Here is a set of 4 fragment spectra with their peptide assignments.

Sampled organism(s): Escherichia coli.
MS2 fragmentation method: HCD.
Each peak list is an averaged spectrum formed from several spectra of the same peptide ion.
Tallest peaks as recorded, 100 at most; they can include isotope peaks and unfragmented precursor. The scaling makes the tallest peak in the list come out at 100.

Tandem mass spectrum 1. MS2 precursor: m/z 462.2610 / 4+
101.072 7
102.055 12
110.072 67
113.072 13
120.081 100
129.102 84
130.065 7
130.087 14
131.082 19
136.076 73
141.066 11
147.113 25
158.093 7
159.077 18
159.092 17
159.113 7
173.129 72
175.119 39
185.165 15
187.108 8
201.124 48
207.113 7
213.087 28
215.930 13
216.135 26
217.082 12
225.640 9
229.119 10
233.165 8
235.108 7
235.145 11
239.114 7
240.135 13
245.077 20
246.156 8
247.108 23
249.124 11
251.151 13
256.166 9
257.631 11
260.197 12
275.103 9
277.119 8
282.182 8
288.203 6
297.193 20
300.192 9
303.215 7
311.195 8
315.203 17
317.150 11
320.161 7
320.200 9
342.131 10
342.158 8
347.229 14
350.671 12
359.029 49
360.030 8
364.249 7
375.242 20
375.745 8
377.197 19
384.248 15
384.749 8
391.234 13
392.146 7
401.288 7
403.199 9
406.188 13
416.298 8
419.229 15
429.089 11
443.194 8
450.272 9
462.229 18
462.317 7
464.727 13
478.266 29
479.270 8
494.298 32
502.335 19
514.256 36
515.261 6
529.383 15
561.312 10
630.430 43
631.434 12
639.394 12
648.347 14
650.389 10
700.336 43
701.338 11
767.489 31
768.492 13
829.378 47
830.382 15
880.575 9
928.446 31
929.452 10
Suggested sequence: SKVYPDEFLHTIIRK
Match confidence: almost certain
Modified residues: none | Chemical formula: C86H136N22O23 | Explained intensity: 39%
Peak assignments: 102.055 is immonium E | 110.072 is immonium H | 120.081 is immonium F | 129.102 is y1-H2O | 130.087 is y1-NH3 | 136.076 is immonium Y | 147.113 is y1 | 216.135 is b2 | 297.193 is b3-H2O | 303.215 is y2 | 315.203 is b3 | 342.131 is internal-PDE | 375.242 is y6-H2O^2+ | 375.745 is y6-H2O^2+ M+1 | 384.248 is y6^2+ | 384.749 is y6^2+ M+1 | 391.234 is internal-KVY | 392.146 is internal-DEF | 416.298 is y3 | 450.272 is a4 | 478.266 is b4 | 479.270 is b4 M+1 | 529.383 is y4 | 630.430 is y5 | 631.434 is y5 M+1 | 767.489 is y6 | 768.492 is y6 M+1 | 880.575 is y7

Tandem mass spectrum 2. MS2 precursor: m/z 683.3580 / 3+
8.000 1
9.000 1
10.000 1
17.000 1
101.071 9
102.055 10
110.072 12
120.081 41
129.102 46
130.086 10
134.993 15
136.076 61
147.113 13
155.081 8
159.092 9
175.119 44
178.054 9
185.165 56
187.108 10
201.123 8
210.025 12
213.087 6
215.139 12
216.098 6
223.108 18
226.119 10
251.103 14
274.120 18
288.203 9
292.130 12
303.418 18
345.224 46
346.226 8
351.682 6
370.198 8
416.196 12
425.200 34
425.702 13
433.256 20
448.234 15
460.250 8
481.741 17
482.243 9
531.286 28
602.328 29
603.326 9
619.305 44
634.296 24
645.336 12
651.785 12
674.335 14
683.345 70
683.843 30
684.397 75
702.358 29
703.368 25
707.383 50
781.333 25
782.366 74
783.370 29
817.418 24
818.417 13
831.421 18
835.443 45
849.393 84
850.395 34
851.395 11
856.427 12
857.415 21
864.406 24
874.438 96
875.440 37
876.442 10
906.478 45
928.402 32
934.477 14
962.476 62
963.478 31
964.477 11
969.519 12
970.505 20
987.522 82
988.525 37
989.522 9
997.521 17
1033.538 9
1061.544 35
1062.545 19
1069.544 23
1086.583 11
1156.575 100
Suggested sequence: RYLPDGM[Oxidation]LVLGNTAADGIR
Match confidence: almost certain
Modified residues: oxidation on M7 | Chemical formula: C88H146N26O28S | Explained intensity: 50%
Peak assignments: 136.076 is immonium Y | 175.119 is y1 | 213.087 is internal-PD | 216.098 is internal-NT | 288.203 is y2 | 345.224 is y3 | 346.226 is y3 M+1 | 351.682 is b6^2+ | 416.196 is b7-H2O^2+ | 425.200 is b7^2+ | 425.702 is b7^2+ M+1 | 433.256 is b3 | 460.250 is y4 | 481.741 is b8^2+ | 482.243 is b8^2+ M+1 | 531.286 is y5 | 602.328 is y6 | 603.326 is y6 M+1 | 645.336 is b5 | 702.358 is b6 | 703.368 is b6 M+1 | 817.418 is y8 | 818.417 is y8 M+1 | 849.393 is b7 | 850.395 is b7 M+1 | 851.395 is b7 M+2 | 856.427 is y9-H2O | 857.415 is y9-NH3 | 874.438 is y9 | 875.440 is y9 M+1 | 876.442 is y9 M+2 | 934.477 is a8 | 962.476 is b8 | 963.478 is b8 M+1 | 964.477 is b8 M+2 | 969.519 is y10-H2O | 970.505 is y10-NH3 | 987.522 is y10 | 988.525 is y10 M+1 | 989.522 is y10 M+2 | 1033.538 is a9 | 1061.544 is b9 | 1062.545 is b9 M+1 | 1086.583 is y11

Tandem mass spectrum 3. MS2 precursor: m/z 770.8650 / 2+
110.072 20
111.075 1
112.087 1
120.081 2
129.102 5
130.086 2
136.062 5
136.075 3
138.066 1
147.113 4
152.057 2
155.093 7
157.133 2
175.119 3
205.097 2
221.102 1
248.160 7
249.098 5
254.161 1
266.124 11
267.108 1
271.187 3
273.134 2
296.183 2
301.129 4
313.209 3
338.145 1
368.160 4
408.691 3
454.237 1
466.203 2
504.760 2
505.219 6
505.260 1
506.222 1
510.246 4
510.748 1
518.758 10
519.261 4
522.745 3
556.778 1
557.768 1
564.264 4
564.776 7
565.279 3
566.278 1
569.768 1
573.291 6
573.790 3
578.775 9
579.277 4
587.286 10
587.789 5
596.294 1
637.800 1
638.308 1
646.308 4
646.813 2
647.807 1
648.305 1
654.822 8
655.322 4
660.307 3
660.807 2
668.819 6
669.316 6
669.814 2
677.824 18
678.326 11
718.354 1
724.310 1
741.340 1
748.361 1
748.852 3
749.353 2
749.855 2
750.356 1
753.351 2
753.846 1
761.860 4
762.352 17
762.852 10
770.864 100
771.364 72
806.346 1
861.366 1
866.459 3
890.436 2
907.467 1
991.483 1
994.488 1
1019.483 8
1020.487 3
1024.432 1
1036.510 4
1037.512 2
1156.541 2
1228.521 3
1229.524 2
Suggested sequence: RRPGHMTAEHYW
Match confidence: almost certain
Modified residues: none | Chemical formula: C68H97N23O17S | Explained intensity: 69% | Protein: Flavodoxin/ferredoxin--NADP reductase (fpr, P28861)
Peak assignments: 110.072 is immonium H | 111.075 is immonium H M+1 | 112.087 is immonium R-NH3 | 136.075 is immonium Y | 205.097 is y1 | 249.098 is internal-EH-H2O | 254.161 is internal-RP | 267.108 is internal-EH | 273.134 is internal-HY-CO | 296.183 is b2-NH3 | 301.129 is internal-HY | 313.209 is b2 | 338.145 is internal-AEH | 368.160 is y2 | 454.237 is b8^2+ | 505.219 is y3 | 506.222 is y3 M+1 | 510.246 is b9-NH3^2+ | 510.748 is b9-NH3^2+ M+1 | 518.758 is b9^2+ | 519.261 is b9^2+ M+1 | 578.775 is b10-NH3^2+ | 579.277 is b10-NH3^2+ M+1 | 587.286 is b10^2+ | 587.789 is b10^2+ M+1 | 660.307 is b11-NH3^2+ | 660.807 is b11-NH3^2+ M+1 | 668.819 is b11^2+ | 669.316 is b11^2+ M+1 | 669.814 is b11^2+ M+2 | 718.354 is b6-NH3 | 761.860 is parent-H2O^2+ | 762.352 is parent-NH3^2+ | 762.852 is parent-NH3^2+ M+1 | 770.864 is parent^2+ | 771.364 is parent^2+ M+1 | 806.346 is y6 | 890.436 is b8-NH3 | 907.467 is b8 | 1019.483 is b9-NH3 | 1020.487 is b9-NH3 M+1 | 1036.510 is b9 | 1037.512 is b9 M+1 | 1156.541 is b10-NH3 | 1228.521 is y10 | 1229.524 is y10 M+1

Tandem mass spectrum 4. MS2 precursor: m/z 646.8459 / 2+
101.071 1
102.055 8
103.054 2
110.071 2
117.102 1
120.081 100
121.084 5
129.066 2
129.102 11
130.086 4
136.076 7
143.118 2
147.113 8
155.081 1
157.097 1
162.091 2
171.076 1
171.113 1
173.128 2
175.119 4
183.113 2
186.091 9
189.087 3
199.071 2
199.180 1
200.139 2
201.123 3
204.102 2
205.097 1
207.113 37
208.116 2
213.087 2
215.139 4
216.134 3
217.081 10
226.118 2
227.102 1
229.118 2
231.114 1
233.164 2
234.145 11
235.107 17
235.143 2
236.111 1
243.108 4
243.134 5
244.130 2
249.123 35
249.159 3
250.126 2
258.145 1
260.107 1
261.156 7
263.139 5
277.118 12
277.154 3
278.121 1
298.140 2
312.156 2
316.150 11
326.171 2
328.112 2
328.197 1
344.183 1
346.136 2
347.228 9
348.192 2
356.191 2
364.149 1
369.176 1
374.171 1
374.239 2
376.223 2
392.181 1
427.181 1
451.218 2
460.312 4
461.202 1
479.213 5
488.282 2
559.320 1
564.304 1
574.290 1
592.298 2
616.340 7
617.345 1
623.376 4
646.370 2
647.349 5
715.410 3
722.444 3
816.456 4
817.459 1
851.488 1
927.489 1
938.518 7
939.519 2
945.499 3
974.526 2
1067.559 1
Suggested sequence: SFIETVGANLNK
Match confidence: almost certain
Modified residues: none | Chemical formula: C57H93N15O19 | Explained intensity: 55%
Peak assignments: 101.071 is internal-GA-CO | 102.055 is immonium E | 120.081 is immonium F | 121.084 is immonium F M+1 | 129.066 is internal-GA | 129.102 is y1-H2O | 130.086 is y1-NH3 | 147.113 is y1 | 157.097 is internal-VG | 173.128 is internal-TV-CO | 183.113 is internal-TV-H2O | 186.091 is internal-AN | 201.123 is internal-TV | 207.113 is a2 | 208.116 is a2 M+1 | 215.139 is internal-IE-CO | 235.107 is b2 | 236.111 is b2 M+1 | 243.108 is internal-GAN | 243.134 is internal-IE | 244.130 is y2-NH3 | 258.145 is internal-TVG | 261.156 is y2 | 326.171 is internal-IET-H2O | 344.183 is internal-IET | 348.192 is b3 | 356.191 is internal-GANL | 374.239 is y3 | 488.282 is y4 | 559.320 is y5 | 616.340 is y6 | 617.345 is y6 M+1 | 715.410 is y7 | 816.456 is y8 | 817.459 is y8 M+1 | 927.489 is y9-H2O | 945.499 is y9